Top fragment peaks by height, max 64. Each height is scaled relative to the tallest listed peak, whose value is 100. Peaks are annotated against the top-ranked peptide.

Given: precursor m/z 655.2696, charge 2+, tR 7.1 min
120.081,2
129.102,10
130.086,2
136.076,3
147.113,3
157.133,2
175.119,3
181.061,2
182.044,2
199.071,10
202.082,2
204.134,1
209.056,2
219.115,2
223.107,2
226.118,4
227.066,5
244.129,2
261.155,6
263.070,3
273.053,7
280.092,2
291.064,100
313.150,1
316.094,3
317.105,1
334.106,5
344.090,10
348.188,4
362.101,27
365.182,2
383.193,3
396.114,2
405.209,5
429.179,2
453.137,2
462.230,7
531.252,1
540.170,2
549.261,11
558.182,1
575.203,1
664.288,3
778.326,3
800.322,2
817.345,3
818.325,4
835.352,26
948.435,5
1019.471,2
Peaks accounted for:
- 147.113: y1 +K
- 261.155: y2 +N
- 348.188: y3 +S
- 405.209: y4 +G
- 462.230: y5 +G
- 549.261: y6 +S
- 664.288: y7 +D
- 778.326: y8 +N
- 835.352: y9 +G
- 948.435: y10 +I
- 1019.471: y11 +A
- 291.064: b2 +[Formyl]-DM[Oxidation]
- 362.101: b3 +A
- 129.102: y1-H2O
- 130.086: y1-NH3
- 244.129: y2-NH3
- 531.252: y6-H2O
- 817.345: y9-H2O
- 818.325: y9-NH3
- 227.066: b2-CH4SO
- 273.053: b2-H2O
- 344.090: b3-H2O
- 263.070: a2
- 334.106: a3
- 202.082: internal SN
Suggested sequence: [Formyl]-DM[Oxidation]AIGNDSGGSNK
Confidence: 0.85
Monoisotopic mass: 1308.5252 Da; Backbone bonds with an ion: 11 of 12; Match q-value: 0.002; Measured neutral mass: 1308.525 Da; Order not shown by the fragments: D1-M2

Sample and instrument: The biological source of the sample is Arabidopsis thaliana. Sample conditions: material: recombinant GST-RCD1 protein; treatment: in vitro kinase assay with GST-PPK1; extract: TiO2 phosphopeptide enrichment. Enzyme: trypsin. MS2 spectra: HCD, acquired on Q Exactive HF.